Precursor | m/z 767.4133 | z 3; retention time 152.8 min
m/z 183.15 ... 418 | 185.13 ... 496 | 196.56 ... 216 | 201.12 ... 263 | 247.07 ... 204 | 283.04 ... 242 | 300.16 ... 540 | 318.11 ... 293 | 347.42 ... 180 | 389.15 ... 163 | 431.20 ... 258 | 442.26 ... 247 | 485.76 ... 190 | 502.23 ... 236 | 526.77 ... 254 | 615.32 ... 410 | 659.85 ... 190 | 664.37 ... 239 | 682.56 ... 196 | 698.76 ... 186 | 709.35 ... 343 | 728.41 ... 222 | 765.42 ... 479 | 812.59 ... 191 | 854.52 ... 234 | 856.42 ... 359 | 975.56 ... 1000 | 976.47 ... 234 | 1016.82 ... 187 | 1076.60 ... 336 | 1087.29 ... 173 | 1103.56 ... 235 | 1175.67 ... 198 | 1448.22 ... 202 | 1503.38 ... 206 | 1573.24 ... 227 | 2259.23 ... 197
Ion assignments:
975.56,y9
300.16,b3
185.13,b2
765.42,y7
615.32,b6
1076.60,y10
318.11,int DMA
201.12,int VT
431.20,b4
664.37,y6
502.23,b5
728.41,b7
247.07,int DM
1175.67,y11
Peptide candidates:
1. ALDMALLYSFVTPLTSMVVTK (high)
Calculated monoisotopic mass: 2299.2208 Da | Mass error: -1.2 ppm | Intensity explained: 50% | Backbone bonds with an ion: 11 of 20 | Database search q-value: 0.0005 | Protein match: Inter-alpha-trypsin inhibitor heavy chain H3 (ITIH3, A0A671VC43) | Residues: 590-610 | Order not fixed by the main ion series: A1-L2, Y8-F10, P13-L14, S16-K21

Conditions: Species: Sparus aurata. The sample: material: liver; trial: overcrowding; time: 54 days. Digestion enzyme: trypsin. The mass spectrometer used for acquisition was Q Exactive.